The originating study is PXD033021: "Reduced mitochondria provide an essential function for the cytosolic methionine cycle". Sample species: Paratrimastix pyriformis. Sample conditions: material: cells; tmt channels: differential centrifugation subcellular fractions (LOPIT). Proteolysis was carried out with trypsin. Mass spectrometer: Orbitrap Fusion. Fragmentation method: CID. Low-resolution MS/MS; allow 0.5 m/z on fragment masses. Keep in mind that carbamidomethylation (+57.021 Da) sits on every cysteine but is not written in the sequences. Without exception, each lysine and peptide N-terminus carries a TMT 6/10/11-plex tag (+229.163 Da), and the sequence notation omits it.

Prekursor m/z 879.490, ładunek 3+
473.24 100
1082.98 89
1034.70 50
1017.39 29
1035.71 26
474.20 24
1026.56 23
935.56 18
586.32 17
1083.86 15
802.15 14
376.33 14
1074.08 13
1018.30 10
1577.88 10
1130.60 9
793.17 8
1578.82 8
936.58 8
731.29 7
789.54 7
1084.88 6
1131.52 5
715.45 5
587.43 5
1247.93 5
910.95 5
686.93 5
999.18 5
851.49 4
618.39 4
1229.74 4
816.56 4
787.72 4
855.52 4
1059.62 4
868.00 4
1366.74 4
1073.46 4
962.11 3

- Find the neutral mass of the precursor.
  2635.448 Da; that is (m/z − 1.00728) times 3.

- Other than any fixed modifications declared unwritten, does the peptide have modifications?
  No, none to report.

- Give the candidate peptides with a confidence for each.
  QFLLGFVPDPAYWGTEIPK
Reliability: near certain, 99%

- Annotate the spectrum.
  y1 = 376.33; y2 = 473.24; y3 = 586.32; y4 = 715.45; y5 = 816.56; y7 = 1059.62; y12++ = 802.15; y13++ = 851.49; b3 = 618.39; b4 = 731.29; b6 = 935.56; b7 = 1034.70; b12 = 1577.88; b12++ = 789.54; b14++ = 910.95; b17++ = 1082.98; y6-H2O = 855.52; y10-H2O++ = 686.93; y12-H2O++ = 793.17; b9-NH3 = 1229.74; b17-H2O++ = 1073.46; y2 13C = 474.20; y3 13C = 587.43; b6 13C = 936.58; b7 13C = 1035.71; b12 13C = 1578.82